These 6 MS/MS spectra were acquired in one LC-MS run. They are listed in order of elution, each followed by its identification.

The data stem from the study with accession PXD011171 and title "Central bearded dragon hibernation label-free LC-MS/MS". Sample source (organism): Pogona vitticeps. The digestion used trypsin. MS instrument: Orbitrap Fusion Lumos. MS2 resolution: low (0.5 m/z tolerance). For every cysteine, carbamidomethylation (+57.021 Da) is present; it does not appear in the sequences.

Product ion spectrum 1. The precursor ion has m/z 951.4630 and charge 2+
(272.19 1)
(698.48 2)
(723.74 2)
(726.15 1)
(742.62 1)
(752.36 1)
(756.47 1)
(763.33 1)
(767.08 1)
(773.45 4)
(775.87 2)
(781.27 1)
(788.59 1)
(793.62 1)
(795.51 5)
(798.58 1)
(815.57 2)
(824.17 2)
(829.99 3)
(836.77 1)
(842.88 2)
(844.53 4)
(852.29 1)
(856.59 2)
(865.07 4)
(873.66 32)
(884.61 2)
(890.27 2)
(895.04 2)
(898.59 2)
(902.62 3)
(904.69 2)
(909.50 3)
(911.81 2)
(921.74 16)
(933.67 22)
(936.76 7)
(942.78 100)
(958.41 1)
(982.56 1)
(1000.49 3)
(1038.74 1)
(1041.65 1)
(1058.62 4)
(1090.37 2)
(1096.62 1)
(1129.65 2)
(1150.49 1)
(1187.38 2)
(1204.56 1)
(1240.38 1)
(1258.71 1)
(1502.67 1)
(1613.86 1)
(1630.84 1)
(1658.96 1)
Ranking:
  SRGQSQAEREGTGSAQPR, probability 0.90
Molecular formula: C73H124N30O30; Theoretical neutral mass: 1900.9100 Da; Error: +0.8 ppm
Fragment assignments:
(272.19 1) ?
(698.48 2) ?
(723.74 2) ?
(726.15 1) ?
(742.62 1) ?
(752.36 1) ?
(756.47 1) ?
(763.33 1) ?
(767.08 1) ?
(773.45 4) y8
(775.87 2) ?
(781.27 1) ?
(788.59 1) ?
(793.62 1) ?
(795.51 5) ?
(798.58 1) ?
(815.57 2) ?
(824.17 2) ?
(829.99 3) y16^2
(836.77 1) ?
(842.88 2) ?
(844.53 4) b8
(852.29 1) ?
(856.59 2) ?
(865.07 4) ?
(873.66 32) ?
(884.61 2) ?
(890.27 2) ?
(895.04 2) ?
(898.59 2) ?
(902.62 3) y9
(904.69 2) ?
(909.50 3) ?
(911.81 2) ?
(921.74 16) ?
(933.67 22) ?
(936.76 7) ?
(942.78 100) prec-H2O^2
(958.41 1) ?
(982.56 1) ?
(1000.49 3) b9
(1038.74 1) ?
(1041.65 1) ?
(1058.62 4) y10
(1090.37 2) ?
(1096.62 1) ?
(1129.65 2) b10
(1150.49 1) ?
(1187.38 2) ?
(1204.56 1) ?
(1240.38 1) ?
(1258.71 1) ?
(1502.67 1) ?
(1613.86 1) ?
(1630.84 1) b16
(1658.96 1) ?

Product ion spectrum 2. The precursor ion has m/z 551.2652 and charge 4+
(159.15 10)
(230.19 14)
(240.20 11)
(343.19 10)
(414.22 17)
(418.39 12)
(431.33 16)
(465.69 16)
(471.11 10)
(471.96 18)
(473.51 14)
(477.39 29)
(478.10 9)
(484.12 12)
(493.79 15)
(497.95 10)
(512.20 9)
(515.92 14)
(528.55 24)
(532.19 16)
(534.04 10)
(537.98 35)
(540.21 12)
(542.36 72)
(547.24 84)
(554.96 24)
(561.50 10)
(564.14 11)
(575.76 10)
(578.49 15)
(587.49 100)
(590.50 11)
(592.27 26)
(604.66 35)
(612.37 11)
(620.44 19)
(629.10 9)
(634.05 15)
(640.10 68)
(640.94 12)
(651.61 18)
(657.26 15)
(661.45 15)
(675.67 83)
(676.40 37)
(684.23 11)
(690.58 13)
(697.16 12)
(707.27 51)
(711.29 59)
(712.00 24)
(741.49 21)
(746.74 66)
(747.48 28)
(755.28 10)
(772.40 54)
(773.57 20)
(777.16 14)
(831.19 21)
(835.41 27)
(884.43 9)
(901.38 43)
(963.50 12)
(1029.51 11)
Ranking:
  RGEAQDDEKPIQKDDSNTR, probability 0.99
Molecular formula: C87H144N30O37; Theoretical neutral mass: 2201.0309 Da; Error: +0.4 ppm
Fragment assignments:
(159.15 10) ?
(230.19 14) ?
(240.20 11) ?
(343.19 10) b3
(414.22 17) b4
(418.39 12) y7^2
(431.33 16) ?
(465.69 16) ?
(471.11 10) ?
(471.96 18) ?
(473.51 14) ?
(477.39 29) y4
(478.10 9) ?
(484.12 12) ?
(493.79 15) ?
(497.95 10) ?
(512.20 9) ?
(515.92 14) ?
(528.55 24) ?
(532.19 16) ?
(534.04 10) ?
(537.98 35) b14^3
(540.21 12) ?
(542.36 72) b5
(547.24 84) ?
(554.96 24) ?
(561.50 10) ?
(564.14 11) ?
(575.76 10) ?
(578.49 15) ?
(587.49 100) y10^2
(590.50 11) ?
(592.27 26) y5
(604.66 35) ?
(612.37 11) ?
(620.44 19) b11^2
(629.10 9) ?
(634.05 15) ?
(640.10 68) ?
(640.94 12) ?
(651.61 18) y11^2
(657.26 15) b6
(661.45 15) ?
(675.67 83) ?
(676.40 37) ?
(684.23 11) ?
(690.58 13) ?
(697.16 12) ?
(707.27 51) y6
(711.29 59) ?
(712.00 24) ?
(741.49 21) ?
(746.74 66) ?
(747.48 28) ?
(755.28 10) b7-NH3
(772.40 54) b7
(773.57 20) ?
(777.16 14) ?
(831.19 21) y14^2
(835.41 27) y7
(884.43 9) ?
(901.38 43) b8
(963.50 12) y8
(1029.51 11) b9

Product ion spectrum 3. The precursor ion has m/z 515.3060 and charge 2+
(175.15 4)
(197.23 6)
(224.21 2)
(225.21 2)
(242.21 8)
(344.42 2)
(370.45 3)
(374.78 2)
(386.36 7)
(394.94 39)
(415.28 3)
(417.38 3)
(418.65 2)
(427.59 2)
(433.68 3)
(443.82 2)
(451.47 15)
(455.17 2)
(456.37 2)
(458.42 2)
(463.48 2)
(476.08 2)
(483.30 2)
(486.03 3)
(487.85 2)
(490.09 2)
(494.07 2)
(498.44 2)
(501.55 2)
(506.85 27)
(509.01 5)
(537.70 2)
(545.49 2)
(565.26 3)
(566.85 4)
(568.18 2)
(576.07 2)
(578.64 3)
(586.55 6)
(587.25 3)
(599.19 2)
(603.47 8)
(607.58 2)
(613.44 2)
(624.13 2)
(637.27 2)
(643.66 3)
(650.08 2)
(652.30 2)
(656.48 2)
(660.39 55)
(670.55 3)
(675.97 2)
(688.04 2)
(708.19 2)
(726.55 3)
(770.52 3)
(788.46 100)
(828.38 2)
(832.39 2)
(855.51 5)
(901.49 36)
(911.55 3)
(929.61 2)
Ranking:
  KIKGGEIER, probability 0.99
Molecular formula: C44H80N14O14; Theoretical neutral mass: 1028.5978 Da; Error: -0.4 ppm
Fragment assignments:
(175.15 4) y1
(197.23 6) ?
(224.21 2) b2-H2O
(225.21 2) ?
(242.21 8) b2
(344.42 2) ?
(370.45 3) b3
(374.78 2) ?
(386.36 7) ?
(394.94 39) y7^2
(415.28 3) ?
(417.38 3) y3
(418.65 2) ?
(427.59 2) ?
(433.68 3) ?
(443.82 2) ?
(451.47 15) y8^2
(455.17 2) ?
(456.37 2) a5
(458.42 2) ?
(463.48 2) ?
(476.08 2) ?
(483.30 2) ?
(486.03 3) ?
(487.85 2) ?
(490.09 2) ?
(494.07 2) ?
(498.44 2) ?
(501.55 2) ?
(506.85 27) ?
(509.01 5) ?
(537.70 2) ?
(545.49 2) ?
(565.26 3) ?
(566.85 4) ?
(568.18 2) ?
(576.07 2) ?
(578.64 3) ?
(586.55 6) ?
(587.25 3) ?
(599.19 2) ?
(603.47 8) y5
(607.58 2) ?
(613.44 2) b6
(624.13 2) ?
(637.27 2) ?
(643.66 3) ?
(650.08 2) ?
(652.30 2) ?
(656.48 2) ?
(660.39 55) y6
(670.55 3) ?
(675.97 2) ?
(688.04 2) ?
(708.19 2) ?
(726.55 3) b7
(770.52 3) y7-H2O
(788.46 100) y7
(828.38 2) ?
(832.39 2) ?
(855.51 5) b8
(901.49 36) y8
(911.55 3) ?
(929.61 2) ?

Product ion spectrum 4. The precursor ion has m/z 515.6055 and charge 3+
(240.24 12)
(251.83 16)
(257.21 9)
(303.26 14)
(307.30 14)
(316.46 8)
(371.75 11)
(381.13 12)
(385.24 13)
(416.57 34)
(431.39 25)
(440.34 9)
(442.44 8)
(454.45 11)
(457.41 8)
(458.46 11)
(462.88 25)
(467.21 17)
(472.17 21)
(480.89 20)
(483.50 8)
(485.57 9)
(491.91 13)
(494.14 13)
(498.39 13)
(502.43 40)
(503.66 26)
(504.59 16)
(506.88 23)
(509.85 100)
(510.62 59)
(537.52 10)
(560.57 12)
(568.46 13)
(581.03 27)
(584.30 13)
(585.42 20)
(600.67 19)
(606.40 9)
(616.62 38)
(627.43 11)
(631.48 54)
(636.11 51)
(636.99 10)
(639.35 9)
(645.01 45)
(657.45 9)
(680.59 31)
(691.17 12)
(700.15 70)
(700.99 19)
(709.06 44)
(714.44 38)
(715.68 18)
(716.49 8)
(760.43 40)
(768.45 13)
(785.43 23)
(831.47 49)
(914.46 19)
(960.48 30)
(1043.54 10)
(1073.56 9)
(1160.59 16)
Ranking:
  KQQSLEAEEAKQR, probability 0.99
Molecular formula: C63H109N21O24; Theoretical neutral mass: 1543.7954 Da; Error: -0.5 ppm
Fragment assignments:
(240.24 12) ?
(251.83 16) y4^2
(257.21 9) b2
(303.26 14) y2
(307.30 14) ?
(316.46 8) y5^2
(371.75 11) ?
(381.13 12) ?
(385.24 13) b3
(416.57 34) y7^2
(431.39 25) y3
(440.34 9) ?
(442.44 8) ?
(454.45 11) ?
(457.41 8) ?
(458.46 11) ?
(462.88 25) ?
(467.21 17) ?
(472.17 21) ?
(480.89 20) y8^2
(483.50 8) ?
(485.57 9) ?
(491.91 13) ?
(494.14 13) ?
(498.39 13) ?
(502.43 40) y4
(503.66 26) ?
(504.59 16) ?
(506.88 23) ?
(509.85 100) prec-H2O^3
(510.62 59) ?
(537.52 10) y9^2
(560.57 12) ?
(568.46 13) ?
(581.03 27) y10^2
(584.30 13) ?
(585.42 20) b5
(600.67 19) ?
(606.40 9) ?
(616.62 38) ?
(627.43 11) ?
(631.48 54) y5
(636.11 51) ?
(636.99 10) ?
(639.35 9) ?
(645.01 45) y11^2
(657.45 9) ?
(680.59 31) ?
(691.17 12) ?
(700.15 70) ?
(700.99 19) ?
(709.06 44) y12^2
(714.44 38) b6
(715.68 18) ?
(716.49 8) ?
(760.43 40) y6
(768.45 13) ?
(785.43 23) b7
(831.47 49) y7
(914.46 19) b8
(960.48 30) y8
(1043.54 10) b9
(1073.56 9) y9
(1160.59 16) y10

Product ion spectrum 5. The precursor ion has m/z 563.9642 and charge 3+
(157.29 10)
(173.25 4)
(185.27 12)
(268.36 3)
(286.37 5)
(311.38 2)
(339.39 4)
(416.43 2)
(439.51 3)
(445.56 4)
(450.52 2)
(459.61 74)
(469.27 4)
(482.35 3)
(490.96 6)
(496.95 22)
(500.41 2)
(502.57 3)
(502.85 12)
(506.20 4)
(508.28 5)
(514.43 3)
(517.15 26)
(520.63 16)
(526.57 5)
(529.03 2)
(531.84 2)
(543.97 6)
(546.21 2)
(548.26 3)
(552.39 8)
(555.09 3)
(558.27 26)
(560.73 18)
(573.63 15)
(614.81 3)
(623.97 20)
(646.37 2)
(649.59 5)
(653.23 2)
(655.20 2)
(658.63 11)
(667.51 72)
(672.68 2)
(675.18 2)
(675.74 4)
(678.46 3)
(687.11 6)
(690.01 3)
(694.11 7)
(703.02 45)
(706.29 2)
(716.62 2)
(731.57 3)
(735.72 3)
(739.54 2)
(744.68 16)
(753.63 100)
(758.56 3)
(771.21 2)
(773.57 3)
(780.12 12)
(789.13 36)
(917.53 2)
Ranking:
  LATASTIDHARHGSPR, probability 0.99
Molecular formula: C70H116N26O23; Theoretical neutral mass: 1688.8707 Da; Error: +0.1 ppm
Fragment assignments:
(157.29 10) a2 or y1-H2O
(173.25 4) ?
(185.27 12) b2
(268.36 3) ?
(286.37 5) b3
(311.38 2) ?
(339.39 4) ?
(416.43 2) ?
(439.51 3) ?
(445.56 4) ?
(450.52 2) ?
(459.61 74) y8^2
(469.27 4) ?
(482.35 3) ?
(490.96 6) ?
(496.95 22) ?
(500.41 2) ?
(502.57 3) ?
(502.85 12) y14^3
(506.20 4) ?
(508.28 5) ?
(514.43 3) ?
(517.15 26) y9^2
(520.63 16) ?
(526.57 5) ?
(529.03 2) ?
(531.84 2) ?
(543.97 6) ?
(546.21 2) ?
(548.26 3) ?
(552.39 8) ?
(555.09 3) ?
(558.27 26) prec-H2O^3
(560.73 18) ?
(573.63 15) y10^2
(614.81 3) ?
(623.97 20) y11^2
(646.37 2) ?
(649.59 5) ?
(653.23 2) ?
(655.20 2) ?
(658.63 11) b7 or y12-H2O^2
(667.51 72) y12^2
(672.68 2) ?
(675.18 2) ?
(675.74 4) ?
(678.46 3) ?
(687.11 6) ?
(690.01 3) ?
(694.11 7) ?
(703.02 45) y13^2
(706.29 2) ?
(716.62 2) ?
(731.57 3) ?
(735.72 3) ?
(739.54 2) ?
(744.68 16) y14-H2O^2
(753.63 100) y14^2
(758.56 3) b15^2
(771.21 2) ?
(773.57 3) b8
(780.12 12) y15-H2O^2
(789.13 36) y15^2
(917.53 2) y8

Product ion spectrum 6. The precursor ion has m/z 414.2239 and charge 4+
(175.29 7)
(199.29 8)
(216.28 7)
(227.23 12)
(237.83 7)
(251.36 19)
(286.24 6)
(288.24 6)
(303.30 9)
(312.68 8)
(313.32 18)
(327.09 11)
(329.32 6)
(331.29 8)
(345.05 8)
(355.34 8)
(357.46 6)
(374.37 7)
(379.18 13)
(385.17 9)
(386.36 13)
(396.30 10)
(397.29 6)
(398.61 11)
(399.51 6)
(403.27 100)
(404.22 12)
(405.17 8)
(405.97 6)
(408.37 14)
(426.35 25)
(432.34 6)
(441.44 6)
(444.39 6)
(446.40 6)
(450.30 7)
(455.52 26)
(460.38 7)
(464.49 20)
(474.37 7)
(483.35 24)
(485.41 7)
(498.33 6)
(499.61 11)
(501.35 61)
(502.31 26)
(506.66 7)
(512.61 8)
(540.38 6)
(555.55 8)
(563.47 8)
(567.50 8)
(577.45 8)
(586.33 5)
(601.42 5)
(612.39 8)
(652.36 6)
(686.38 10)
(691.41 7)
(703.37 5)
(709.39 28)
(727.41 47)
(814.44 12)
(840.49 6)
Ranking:
  RMDVPSKIPEPTQR, probability 0.99
Molecular formula: C70H120N22O22S; Theoretical neutral mass: 1652.8668 Da; Error: -0.2 ppm
Fragment assignments:
(175.29 7) y1
(199.29 8) ?
(216.28 7) ?
(227.23 12) ?
(237.83 7) ?
(251.36 19) y4^2
(286.24 6) y2-NH3
(288.24 6) b2
(303.30 9) y2
(312.68 8) ?
(313.32 18) ?
(327.09 11) ?
(329.32 6) ?
(331.29 8) ?
(345.05 8) ?
(355.34 8) ?
(357.46 6) ?
(374.37 7) ?
(379.18 13) ?
(385.17 9) b3-H2O or y10^3
(386.36 13) ?
(396.30 10) ?
(397.29 6) ?
(398.61 11) ?
(399.51 6) ?
(403.27 100) b3
(404.22 12) ?
(405.17 8) ?
(405.97 6) ?
(408.37 14) ?
(426.35 25) ?
(432.34 6) ?
(441.44 6) ?
(444.39 6) ?
(446.40 6) ?
(450.30 7) ?
(455.52 26) b8-H2O^2
(460.38 7) ?
(464.49 20) b8^2
(474.37 7) ?
(483.35 24) y4-H2O
(485.41 7) ?
(498.33 6) ?
(499.61 11) ?
(501.35 61) y4
(502.31 26) ?
(506.66 7) ?
(512.61 8) ?
(540.38 6) ?
(555.55 8) ?
(563.47 8) ?
(567.50 8) ?
(577.45 8) ?
(586.33 5) ?
(601.42 5) ?
(612.39 8) y5-H2O
(652.36 6) ?
(686.38 10) b6
(691.41 7) ?
(703.37 5) ?
(709.39 28) y6-H2O
(727.41 47) y6
(814.44 12) b7
(840.49 6) y7